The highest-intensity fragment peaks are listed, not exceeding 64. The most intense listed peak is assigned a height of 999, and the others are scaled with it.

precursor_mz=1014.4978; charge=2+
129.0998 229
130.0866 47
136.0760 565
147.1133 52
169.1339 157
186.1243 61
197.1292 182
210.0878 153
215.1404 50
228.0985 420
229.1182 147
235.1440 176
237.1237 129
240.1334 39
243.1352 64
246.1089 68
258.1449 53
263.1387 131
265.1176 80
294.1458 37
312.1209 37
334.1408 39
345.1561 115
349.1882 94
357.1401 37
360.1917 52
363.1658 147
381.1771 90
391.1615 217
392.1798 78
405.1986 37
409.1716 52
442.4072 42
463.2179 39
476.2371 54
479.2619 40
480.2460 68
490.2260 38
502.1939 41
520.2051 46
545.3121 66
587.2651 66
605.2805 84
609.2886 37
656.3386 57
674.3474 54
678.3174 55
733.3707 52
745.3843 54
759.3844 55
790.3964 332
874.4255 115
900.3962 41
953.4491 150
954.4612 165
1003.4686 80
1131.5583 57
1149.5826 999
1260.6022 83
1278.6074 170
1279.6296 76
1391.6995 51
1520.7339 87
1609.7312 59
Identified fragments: 147.1133 = y1 | 405.1986 = y3 | 476.2371 = y4 | 605.2805 = y5 | 733.3707 = y6 | 790.3964 = y7 | 953.4491 = y8 | 1149.5826 = y10 | 1278.6074 = y11 | 1391.6995 = y12 | 1520.7339 = y13 | 246.1089 = b3 | 409.1716 = b4 | 130.0866 = y1-NH3 | 258.1449 = y2-H2O | 587.2651 = y5-H2O | 1131.5583 = y10-H2O | 1260.6022 = y11-H2O | 228.0985 = b3-H2O | 391.1615 = b4-H2O | 490.2260 = b5-H2O | 381.1771 = a4 | 169.1339 = int. PV-CO | 186.1243 = int. GK | 197.1292 = int. PV | 215.1404 = int. EL-CO | 229.1182 = int. VE | 235.1440 = int. YV-CO | 237.1237 = int. TY-CO | 243.1352 = int. EL | 263.1387 = int. YV | 265.1176 = int. TY | 349.1882 = int. YGK | 360.1917 = int. PVY | 392.1798 = int. YVE | 545.3121 = int. PVYGK | 674.3474 = int. PVYGKE | 136.0760 = Y immonium
Peptide: GSTYVELEPVYGKEAEEK - 99%
Elemental formula: C90H138N20O33
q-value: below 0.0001
Stretches of unproven order: G1-T3, P9-V10

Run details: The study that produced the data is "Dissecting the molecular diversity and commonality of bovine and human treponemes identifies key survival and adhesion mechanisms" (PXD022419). Recorded for this sample: material: cell pellet. Protease: trypsin. Data were collected on Q Exactive.